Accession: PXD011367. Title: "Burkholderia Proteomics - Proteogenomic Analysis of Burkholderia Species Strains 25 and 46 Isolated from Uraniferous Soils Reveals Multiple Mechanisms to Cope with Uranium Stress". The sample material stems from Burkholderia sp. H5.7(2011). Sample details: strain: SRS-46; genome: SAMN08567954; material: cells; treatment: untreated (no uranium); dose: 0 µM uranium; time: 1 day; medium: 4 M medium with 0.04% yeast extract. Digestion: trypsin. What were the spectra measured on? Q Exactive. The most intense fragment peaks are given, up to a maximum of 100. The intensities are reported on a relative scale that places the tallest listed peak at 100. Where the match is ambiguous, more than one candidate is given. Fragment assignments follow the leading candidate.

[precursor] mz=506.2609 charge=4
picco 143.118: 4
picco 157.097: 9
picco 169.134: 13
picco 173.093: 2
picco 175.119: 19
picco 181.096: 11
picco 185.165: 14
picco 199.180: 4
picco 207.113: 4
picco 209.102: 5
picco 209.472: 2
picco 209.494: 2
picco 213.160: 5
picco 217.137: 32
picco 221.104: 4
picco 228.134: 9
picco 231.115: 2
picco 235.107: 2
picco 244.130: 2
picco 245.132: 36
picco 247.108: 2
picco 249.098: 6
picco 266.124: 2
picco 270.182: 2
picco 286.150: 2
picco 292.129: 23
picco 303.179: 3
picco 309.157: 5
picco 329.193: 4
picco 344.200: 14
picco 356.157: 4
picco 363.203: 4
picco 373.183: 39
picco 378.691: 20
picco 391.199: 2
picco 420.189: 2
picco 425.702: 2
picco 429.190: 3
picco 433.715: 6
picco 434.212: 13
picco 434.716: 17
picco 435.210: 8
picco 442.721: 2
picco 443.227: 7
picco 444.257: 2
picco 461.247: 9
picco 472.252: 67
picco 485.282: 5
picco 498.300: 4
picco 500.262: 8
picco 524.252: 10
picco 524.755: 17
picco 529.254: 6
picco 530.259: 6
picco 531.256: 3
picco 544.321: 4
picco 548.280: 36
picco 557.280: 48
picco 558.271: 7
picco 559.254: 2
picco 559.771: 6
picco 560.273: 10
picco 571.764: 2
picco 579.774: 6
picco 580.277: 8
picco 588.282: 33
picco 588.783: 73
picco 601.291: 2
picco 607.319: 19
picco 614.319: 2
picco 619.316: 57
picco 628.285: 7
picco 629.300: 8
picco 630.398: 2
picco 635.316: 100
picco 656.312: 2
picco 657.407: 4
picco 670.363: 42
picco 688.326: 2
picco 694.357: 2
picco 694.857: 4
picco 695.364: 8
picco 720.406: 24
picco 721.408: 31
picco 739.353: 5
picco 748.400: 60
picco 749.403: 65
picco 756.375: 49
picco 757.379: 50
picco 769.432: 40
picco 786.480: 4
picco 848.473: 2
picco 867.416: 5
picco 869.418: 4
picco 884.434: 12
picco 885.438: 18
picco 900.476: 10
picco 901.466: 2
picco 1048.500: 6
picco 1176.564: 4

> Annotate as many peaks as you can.
175.119: y1, 303.179: y2, 461.247: y4, 548.280: y5, 619.316: y6, 756.375: y7, 378.691: y7 2+, 884.434: y8, 442.721: y8 2+, 524.252: y9 2+, 694.357: y13 2+, 373.183: b3, 472.252: b4, 635.316: b5, 748.400: b6, 286.150: y2-NH3, 531.256: y5-NH3, 739.353: y7-NH3, 867.416: y8-NH3, 433.715: y8-H2O 2+, 629.300: y12-NH3 2+, 356.157: b3-NH3, 309.157: b5-H2O 2+, 444.257: a4, 607.319: a5, 720.406: a6, 228.134: internal IGG, 391.199: internal IGGY, 429.190: internal YQH

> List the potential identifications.
RTDVYLIGGYQHASGTQR (firm)

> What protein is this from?
Porin (C5615_12355, A0A2S8IV55, Burkholderia cepacia), residues 338 to 355.

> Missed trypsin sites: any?
The peptide has 1, after R1.

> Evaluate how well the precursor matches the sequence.
A theoretical m/z of 506.2592 puts the error at +3.3 ppm.

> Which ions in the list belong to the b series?
b3, b4, b5 and b6.